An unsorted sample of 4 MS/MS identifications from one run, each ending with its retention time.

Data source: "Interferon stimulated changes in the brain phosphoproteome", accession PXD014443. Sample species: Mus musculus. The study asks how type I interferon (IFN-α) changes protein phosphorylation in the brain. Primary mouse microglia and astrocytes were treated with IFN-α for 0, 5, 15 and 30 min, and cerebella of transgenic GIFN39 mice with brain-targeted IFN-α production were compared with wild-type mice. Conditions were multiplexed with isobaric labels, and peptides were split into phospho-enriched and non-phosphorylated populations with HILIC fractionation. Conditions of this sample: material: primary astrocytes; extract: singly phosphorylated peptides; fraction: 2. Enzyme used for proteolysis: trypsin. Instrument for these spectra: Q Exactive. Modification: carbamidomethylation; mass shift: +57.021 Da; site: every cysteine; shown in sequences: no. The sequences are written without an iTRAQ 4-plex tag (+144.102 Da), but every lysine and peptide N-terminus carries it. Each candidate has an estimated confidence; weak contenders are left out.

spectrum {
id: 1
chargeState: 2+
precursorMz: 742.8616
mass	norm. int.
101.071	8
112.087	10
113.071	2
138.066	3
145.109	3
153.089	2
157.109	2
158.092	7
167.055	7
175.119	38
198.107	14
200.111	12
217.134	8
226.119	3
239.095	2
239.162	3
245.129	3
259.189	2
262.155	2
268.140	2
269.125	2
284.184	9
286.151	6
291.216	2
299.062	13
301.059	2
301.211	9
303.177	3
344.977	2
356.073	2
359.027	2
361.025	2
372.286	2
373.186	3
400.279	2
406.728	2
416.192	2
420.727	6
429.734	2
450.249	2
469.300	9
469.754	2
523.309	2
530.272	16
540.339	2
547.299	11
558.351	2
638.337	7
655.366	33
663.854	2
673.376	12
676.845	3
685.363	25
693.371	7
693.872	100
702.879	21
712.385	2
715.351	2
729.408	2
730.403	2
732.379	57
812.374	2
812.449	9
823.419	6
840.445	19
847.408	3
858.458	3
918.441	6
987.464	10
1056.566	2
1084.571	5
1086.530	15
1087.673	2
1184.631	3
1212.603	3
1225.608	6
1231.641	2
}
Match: RVS[+79.9663]ADGQPFQR
Match confidence: confident, 99%
Competing matches: none in contention
Explained peaks:
175.12	y1
303.18	y2
450.25	y3
547.30	y4
732.38	y6
847.41	y7
918.44	y8
301.21	b1
400.28	b2
157.11	y1-H2O
158.09	y1-NH3
286.15	y2-NH3
530.27	y4-NH3
715.35	y6-NH3
987.46	y9-H3PO4
1086.53	y10-H3PO4
469.30	b3-H3PO4
540.34	b4-H3PO4
655.37	b5-H3PO4
712.39	b6-H3PO4
840.45	b7-H3PO4
420.73	b7-H3PO4++
1084.57	b9-H3PO4
372.29	a2
693.87	precursor-H3PO4++
217.13	internal-PF-CO
226.12	internal-QP
245.13	internal-PF
373.19	internal-QPF
101.07	Imm-Q
112.09	Imm-R-NH3
145.11	intact tag
tR = 60.9 min

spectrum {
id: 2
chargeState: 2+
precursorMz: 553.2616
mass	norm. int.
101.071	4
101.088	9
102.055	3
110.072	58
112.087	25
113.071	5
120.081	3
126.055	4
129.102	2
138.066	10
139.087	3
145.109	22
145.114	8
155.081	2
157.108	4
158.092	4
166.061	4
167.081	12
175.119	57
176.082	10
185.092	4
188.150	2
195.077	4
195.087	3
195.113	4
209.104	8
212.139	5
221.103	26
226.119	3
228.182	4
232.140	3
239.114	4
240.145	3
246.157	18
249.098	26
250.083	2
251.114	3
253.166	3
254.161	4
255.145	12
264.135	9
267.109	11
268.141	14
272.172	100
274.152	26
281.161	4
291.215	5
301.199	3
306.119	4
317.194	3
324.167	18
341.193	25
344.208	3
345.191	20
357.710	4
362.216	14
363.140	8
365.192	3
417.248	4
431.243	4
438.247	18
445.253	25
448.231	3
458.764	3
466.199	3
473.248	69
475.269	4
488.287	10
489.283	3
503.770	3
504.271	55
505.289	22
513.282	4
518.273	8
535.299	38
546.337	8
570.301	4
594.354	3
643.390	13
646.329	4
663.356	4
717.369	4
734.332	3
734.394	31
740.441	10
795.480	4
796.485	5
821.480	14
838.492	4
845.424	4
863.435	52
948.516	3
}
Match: EAQPPS[+79.9663]PR
Match confidence: confident, 99%
Competing matches: none in contention
Explained peaks:
175.12	y1
272.17	y2
274.15	b1
345.19	b2
473.25	b3
570.30	b4
157.11	y1-H2O
158.09	y1-NH3
254.16	y2-H2O
255.15	y2-NH3
341.19	y3-H3PO4
438.25	y4-H3PO4
535.30	y5-H3PO4
663.36	y6-H3PO4
734.39	y7-H3PO4
246.16	a1
317.19	a2
445.25	a3
504.27	precursor-H3PO4++
195.11	internal-PP
226.12	internal-QP
101.07	Imm-Q
102.06	Imm-E
112.09	Imm-R-NH3
145.11	intact tag
tR = 45.7 min

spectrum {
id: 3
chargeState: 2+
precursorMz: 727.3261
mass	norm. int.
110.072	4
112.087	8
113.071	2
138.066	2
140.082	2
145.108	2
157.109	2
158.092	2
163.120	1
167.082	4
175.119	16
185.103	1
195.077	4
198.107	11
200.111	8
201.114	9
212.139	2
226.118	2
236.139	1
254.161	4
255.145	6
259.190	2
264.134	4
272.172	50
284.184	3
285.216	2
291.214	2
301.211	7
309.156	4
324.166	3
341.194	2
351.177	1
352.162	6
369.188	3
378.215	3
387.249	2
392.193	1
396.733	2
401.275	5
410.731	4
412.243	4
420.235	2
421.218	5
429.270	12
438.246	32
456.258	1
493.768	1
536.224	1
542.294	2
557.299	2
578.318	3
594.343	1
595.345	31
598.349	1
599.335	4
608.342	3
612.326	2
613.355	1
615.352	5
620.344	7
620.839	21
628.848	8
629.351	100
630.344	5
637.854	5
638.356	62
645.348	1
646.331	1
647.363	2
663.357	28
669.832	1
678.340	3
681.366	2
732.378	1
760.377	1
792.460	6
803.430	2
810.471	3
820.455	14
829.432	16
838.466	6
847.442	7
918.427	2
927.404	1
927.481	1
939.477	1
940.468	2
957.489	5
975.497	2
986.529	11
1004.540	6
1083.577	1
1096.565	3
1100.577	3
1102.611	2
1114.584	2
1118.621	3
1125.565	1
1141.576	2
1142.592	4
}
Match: RQPS[+79.9663]PQPS[+79.9663]PR
Match confidence: confident, 99%
Competing matches: none in contention
Explained peaks:
175.12	y1
272.17	y2
536.22	y4
301.21	b1
429.27	b2
918.43	b6
157.11	y1-H2O
158.09	y1-NH3
254.16	y2-H2O
255.15	y2-NH3
341.19	y3-H3PO4
438.25	y4-H3PO4
663.36	y6-H3PO4
927.40	y8-H3PO4
412.24	b2-NH3
595.35	b4-H3PO4
820.46	b6-H3PO4
410.73	b6-H3PO4++
401.28	a2
678.34	precursor-H3PO4++
112.09	Imm-R-NH3
145.11	intact tag
tR = 42.5 min

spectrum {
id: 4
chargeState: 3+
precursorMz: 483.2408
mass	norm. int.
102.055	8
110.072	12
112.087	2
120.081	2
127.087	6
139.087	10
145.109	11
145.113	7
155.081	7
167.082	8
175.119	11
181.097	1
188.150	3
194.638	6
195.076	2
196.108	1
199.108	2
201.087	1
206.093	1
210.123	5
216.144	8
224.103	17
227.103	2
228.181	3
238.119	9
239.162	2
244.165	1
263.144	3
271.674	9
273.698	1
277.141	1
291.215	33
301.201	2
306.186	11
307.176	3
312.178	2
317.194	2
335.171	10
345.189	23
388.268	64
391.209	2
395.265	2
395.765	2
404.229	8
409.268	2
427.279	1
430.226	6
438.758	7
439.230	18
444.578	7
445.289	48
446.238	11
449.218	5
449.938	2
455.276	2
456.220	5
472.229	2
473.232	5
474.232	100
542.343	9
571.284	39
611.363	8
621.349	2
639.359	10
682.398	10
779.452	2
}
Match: AEEPPAS[+79.9663]PGPK
Match confidence: confident, 99%
Competing matches: none in contention
Explained peaks:
291.22	y1
388.27	y2
194.64	y2++
445.29	y3
542.34	y4
271.67	y4++
216.14	b1
345.19	b2
474.23	b3
571.28	b4
427.28	y3-H2O
611.36	y5-H3PO4
306.19	y5-H3PO4++
682.40	y6-H3PO4
779.45	y7-H3PO4
438.76	y8-H3PO4++
456.22	b3-H2O
188.15	a1
317.19	a2
446.24	a3
127.09	internal-PG-CO
155.08	internal-PG
199.11	internal-EP-CO
227.10	internal-EP
102.06	Imm-E
145.11	intact tag
tR = 54.2 min